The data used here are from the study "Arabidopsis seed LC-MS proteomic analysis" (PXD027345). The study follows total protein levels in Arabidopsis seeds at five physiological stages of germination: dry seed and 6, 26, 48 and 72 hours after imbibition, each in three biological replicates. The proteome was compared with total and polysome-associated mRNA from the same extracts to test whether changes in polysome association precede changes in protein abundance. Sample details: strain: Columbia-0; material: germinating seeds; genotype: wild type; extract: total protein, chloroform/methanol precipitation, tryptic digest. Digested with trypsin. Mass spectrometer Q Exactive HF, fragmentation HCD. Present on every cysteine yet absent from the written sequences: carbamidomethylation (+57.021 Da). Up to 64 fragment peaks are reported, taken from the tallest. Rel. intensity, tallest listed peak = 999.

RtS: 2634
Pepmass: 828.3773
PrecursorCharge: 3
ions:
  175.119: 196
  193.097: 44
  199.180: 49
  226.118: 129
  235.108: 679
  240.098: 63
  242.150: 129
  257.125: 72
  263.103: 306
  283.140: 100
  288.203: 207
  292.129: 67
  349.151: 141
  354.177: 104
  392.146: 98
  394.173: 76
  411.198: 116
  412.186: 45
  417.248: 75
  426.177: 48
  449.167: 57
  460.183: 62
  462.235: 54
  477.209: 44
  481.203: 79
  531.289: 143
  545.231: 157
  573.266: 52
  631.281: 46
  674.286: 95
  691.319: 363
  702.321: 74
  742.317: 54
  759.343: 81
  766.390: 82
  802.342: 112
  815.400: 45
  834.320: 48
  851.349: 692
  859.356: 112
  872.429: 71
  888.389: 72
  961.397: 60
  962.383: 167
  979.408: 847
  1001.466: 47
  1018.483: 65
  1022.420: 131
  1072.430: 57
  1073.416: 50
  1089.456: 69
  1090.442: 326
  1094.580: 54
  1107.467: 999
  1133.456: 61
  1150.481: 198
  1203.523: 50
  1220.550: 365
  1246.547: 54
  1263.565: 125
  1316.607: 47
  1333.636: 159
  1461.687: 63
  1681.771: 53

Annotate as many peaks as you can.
[(175.12, "y1"), (226.12, "internal-PQ"), (235.11, "a2"), (242.15, "internal-QL"), (257.13, "internal-QQ"), (263.10, "b2"), (283.14, "internal-GPQ"), (288.20, "y2"), (292.13, "internal-YQ"), (349.15, "internal-QGY"), (354.18, "internal-PQQ"), (392.15, "b3"), (411.20, "internal-GPQQ"), (412.19, "internal-EGPQ"), (417.25, "y3"), (426.18, "y6++"), (449.17, "b4"), (462.24, "internal-GYQL"), (477.21, "internal-QQGY"), (481.20, "y7-H2O++"), (531.29, "y4"), (545.23, "y8-H2O++"), (691.32, "y5"), (702.32, "internal-PQQGYQ"), (802.34, "b7"), (834.32, "y6-NH3"), (851.35, "y6"), (859.36, "b8"), (961.40, "y7-H2O"), (962.38, "y7-NH3"), (979.41, "y7"), (1022.42, "b9"), (1089.46, "y8-H2O"), (1090.44, "y8-NH3"), (1107.47, "y8"), (1133.46, "b10-NH3"), (1150.48, "b10"), (1203.52, "y9-NH3"), (1220.55, "y9"), (1246.55, "b11-NH3"), (1263.57, "b11"), (1316.61, "y10-NH3"), (1333.64, "y10"), (1461.69, "y11"), (1681.77, "y13")]

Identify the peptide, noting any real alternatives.
DFEGPQQGYQLLQQCCNELR
Estimated confidence: very strong

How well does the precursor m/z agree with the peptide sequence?
+3.8 ppm, based on a calculated m/z of 828.3741.

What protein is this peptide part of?
2S seed storage protein 3 (AT2S3, P15459), residues 81 to 100.